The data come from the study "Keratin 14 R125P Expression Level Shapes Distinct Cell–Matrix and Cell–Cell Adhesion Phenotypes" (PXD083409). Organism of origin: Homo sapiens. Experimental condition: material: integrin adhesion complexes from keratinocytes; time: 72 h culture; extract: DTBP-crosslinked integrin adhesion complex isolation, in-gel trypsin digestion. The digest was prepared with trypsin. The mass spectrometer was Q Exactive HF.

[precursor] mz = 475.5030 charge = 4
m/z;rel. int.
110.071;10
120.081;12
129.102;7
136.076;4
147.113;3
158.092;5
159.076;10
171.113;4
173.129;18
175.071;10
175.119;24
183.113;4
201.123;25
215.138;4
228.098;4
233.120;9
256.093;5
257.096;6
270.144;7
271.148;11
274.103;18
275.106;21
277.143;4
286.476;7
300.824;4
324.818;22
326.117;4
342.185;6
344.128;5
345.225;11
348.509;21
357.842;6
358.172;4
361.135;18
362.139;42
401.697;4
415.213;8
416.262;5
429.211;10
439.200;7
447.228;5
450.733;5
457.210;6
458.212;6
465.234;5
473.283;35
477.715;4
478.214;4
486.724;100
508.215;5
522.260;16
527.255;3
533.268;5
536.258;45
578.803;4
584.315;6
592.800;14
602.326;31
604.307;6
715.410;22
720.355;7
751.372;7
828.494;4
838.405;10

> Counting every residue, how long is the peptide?
Number of residues: 18.

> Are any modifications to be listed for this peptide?
Yes. Reportable: carbamidomethylation on H4.

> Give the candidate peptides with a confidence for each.
GGRH(+57.02)PSAHDVILEGAGLR (confidence 0.85) / something else (confidence 0.15)

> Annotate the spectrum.
* 110.071 = Imm-H
* 158.092 = y1-NH3+
* 159.076 = int(SA)
* 171.113 = int(GL)
* 175.119 = y1+
* 233.120 = b4++
* 271.148 = b3+
* 286.476 = b8+++
* 324.818 = b9+++
* 345.225 = y3+
* 357.842 = b10+++
* 416.262 = y4+
* 429.211 = b8++
* 465.234 = b4+
* 473.283 = y5+
* 477.715 = b9-H2O++
* 478.214 = b9-NH3++
* 486.724 = b9++
* 508.215 = int(PSAHD)
* 527.255 = b10-H2O++
* 536.258 = b10++
* 584.315 = y6-H2O+
* 592.800 = b11++
* 602.326 = y6+
* 715.410 = y7+
* 720.355 = b7+
* 828.494 = y8+

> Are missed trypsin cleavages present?
1 missed: after R3.

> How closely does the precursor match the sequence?
Computed m/z 475.5040, giving -2.2 ppm error.

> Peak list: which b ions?
b3, b4, b7, b8, b9, b10 and b11.

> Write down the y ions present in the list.
y1, y3, y4, y5, y6, y7 and y8.